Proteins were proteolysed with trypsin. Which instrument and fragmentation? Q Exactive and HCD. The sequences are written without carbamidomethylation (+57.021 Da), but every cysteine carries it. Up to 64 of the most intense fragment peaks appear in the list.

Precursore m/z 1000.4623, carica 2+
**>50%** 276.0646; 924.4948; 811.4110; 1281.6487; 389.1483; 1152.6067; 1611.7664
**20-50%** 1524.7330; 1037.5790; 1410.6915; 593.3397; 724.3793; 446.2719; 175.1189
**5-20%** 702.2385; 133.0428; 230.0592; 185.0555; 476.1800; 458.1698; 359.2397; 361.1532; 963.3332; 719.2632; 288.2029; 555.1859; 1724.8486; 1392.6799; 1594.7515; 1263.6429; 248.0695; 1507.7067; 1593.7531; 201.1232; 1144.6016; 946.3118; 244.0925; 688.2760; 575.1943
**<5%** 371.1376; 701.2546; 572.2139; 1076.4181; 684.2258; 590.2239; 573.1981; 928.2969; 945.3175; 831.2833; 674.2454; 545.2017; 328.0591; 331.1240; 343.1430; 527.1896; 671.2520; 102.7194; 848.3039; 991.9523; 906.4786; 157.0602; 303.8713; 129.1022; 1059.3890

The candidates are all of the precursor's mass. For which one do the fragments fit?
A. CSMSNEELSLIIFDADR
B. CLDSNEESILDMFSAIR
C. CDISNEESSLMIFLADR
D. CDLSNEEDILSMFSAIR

Answer: D, CDLSNEEDILSMFSAIR.

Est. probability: 0.99
Fragment ions: 133.0428 -> a1, 175.1189 -> y1, 201.1232 -> internal LS, 244.0925 -> internal NE, 248.0695 -> a2, 276.0646 -> b2, 288.2029 -> y2, 331.1240 -> internal SNE, 359.2397 -> y3, 361.1532 -> a3, 371.1376 -> b3-18, 389.1483 -> b3, 446.2719 -> y4, 458.1698 -> b4-18, 476.1800 -> b4, 572.2139 -> b5-18, 573.1981 -> b5-17, 590.2239 -> b5, 593.3397 -> y5, 701.2546 -> b6-18, 702.2385 -> b6-17, 719.2632 -> b6, 724.3793 -> y6, 811.4110 -> y7, 831.2833 -> b7-17, 848.3039 -> b7, 906.4786 -> y8-18, 924.4948 -> y8, 945.3175 -> b8-18, 946.3118 -> b8-17, 963.3332 -> b8, 991.9523 -> parent-17^2, 1037.5790 -> y9, 1059.3890 -> b9-17, 1076.4181 -> b9, 1152.6067 -> y10, 1263.6429 -> y11-18, 1281.6487 -> y11, 1392.6799 -> y12-18, 1410.6915 -> y12, 1507.7067 -> y13-17, 1524.7330 -> y13, 1593.7531 -> y14-18, 1594.7515 -> y14-17, 1611.7664 -> y14, 1724.8486 -> y15